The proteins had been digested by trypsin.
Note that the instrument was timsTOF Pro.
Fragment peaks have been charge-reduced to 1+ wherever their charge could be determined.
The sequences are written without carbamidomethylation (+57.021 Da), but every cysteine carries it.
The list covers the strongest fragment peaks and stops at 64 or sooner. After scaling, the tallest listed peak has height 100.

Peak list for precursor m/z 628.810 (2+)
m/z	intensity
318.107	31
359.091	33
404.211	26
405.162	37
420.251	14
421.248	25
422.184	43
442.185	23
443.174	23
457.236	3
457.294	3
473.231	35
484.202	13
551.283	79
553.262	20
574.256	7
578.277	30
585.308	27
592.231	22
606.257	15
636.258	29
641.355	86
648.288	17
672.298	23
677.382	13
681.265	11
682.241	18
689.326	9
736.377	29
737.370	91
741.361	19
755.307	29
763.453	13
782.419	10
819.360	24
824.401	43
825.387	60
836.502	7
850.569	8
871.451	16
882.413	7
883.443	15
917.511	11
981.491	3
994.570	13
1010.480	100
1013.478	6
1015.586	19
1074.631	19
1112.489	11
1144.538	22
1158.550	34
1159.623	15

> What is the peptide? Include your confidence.
VFWSWMVSSK
Conf.: 99%

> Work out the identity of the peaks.
405.162 SWM internal, 420.251 y(4), 551.283 y(5), 737.370 y(6), 819.360 b(6)-H2O, 824.401 y(7), 1010.480 y(8)

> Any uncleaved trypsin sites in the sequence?
None.

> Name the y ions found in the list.
y4, y5, y6, y7 and y8.